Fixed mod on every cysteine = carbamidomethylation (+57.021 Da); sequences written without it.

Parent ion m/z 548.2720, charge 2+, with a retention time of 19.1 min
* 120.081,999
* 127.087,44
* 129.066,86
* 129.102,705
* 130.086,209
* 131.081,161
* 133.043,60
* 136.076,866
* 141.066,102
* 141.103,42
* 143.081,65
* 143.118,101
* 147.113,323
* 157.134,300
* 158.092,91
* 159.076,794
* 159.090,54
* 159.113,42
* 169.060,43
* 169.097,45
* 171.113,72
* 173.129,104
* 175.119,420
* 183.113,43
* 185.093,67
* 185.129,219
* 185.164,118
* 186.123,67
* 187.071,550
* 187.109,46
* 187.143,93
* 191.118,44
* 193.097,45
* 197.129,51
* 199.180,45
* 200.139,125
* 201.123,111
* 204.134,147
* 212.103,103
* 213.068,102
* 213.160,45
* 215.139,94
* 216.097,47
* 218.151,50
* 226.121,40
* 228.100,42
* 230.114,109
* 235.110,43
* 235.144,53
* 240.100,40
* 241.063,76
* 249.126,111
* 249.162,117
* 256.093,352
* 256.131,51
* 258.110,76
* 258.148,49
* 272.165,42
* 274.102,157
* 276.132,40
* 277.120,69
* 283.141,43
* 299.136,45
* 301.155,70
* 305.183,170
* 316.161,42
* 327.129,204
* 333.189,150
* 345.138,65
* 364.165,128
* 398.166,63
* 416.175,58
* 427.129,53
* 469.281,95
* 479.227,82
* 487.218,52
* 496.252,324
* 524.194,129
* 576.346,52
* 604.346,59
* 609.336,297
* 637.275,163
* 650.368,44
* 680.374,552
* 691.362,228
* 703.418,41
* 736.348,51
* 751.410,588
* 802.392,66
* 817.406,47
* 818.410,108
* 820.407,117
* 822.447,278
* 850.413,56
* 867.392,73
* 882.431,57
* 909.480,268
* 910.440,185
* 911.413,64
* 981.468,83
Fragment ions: 175.12 = y1; 333.19 = y3; 496.25 = y4; 609.34 = y5; 680.37 = y6; 751.41 = y7; 822.45 = y8; 909.48 = y9; 187.07 = b2; 274.10 = b3; 345.14 = b4; 416.18 = b5; 487.22 = b6; 158.09 = y1-NH3; 316.16 = y3-NH3; 479.23 = y4-NH3; 169.06 = b2-H2O; 256.09 = b3-H2O; 327.13 = b4-H2O; 398.17 = b5-H2O; 159.08 = a2; 143.08 = internal AA; 157.13 = internal AI-CO; 185.13 = internal AI; 212.10 = internal ASA-H2O; 230.11 = internal ASA; 136.08 = Y immonium
Best candidate: DASAAAIYGTR, probability 90%
Mods: none
Chemical formula: C46H74N14O17
Precursor mass error: -5.6 ppm
Bond coverage: 8 of 10
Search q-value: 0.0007
Observed mass: 1094.529 Da

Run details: Protease for the digest: trypsin. Instrument: Q Exactive HF; fragmentation: HCD.